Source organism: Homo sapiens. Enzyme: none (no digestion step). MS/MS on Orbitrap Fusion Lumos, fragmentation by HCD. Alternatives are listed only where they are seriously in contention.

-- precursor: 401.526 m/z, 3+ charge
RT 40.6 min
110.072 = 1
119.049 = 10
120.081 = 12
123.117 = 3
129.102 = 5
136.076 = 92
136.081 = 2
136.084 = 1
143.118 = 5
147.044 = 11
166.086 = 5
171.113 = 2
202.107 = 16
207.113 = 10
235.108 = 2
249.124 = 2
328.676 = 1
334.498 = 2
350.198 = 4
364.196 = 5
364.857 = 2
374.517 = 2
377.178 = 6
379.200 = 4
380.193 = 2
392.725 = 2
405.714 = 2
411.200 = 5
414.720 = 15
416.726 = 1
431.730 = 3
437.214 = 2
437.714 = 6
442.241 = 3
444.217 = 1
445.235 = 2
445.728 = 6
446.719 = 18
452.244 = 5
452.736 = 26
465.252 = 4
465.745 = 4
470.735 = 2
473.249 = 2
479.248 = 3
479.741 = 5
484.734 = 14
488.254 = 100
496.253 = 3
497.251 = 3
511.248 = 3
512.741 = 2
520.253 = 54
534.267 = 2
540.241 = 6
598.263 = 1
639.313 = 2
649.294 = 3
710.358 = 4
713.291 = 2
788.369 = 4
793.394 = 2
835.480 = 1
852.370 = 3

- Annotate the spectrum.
  488.254 → y8-CH4SO++
136.076 → immonium Y
520.253 → y8++
452.736 → y7-CH4SO++
484.734 → y7++
120.081 → immonium F
207.113 → a2
445.728 → b7++
166.086 → y1
511.248 → y8-H2O++
852.370 → y6-NH3
442.241 → internal AVRD
649.294 → y5-CH4SO
534.267 → y4-CH4SO
235.108 → b2
713.291 → y5
380.193 → p-CH4SO+++
437.214 → b7-NH3++
473.249 → b4-NH3
249.124 → y2-CH4SO
598.263 → y4

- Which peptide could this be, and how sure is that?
  - YAVRDREM[+15.9949]F | 0.99

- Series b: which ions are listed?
  b2 and b7.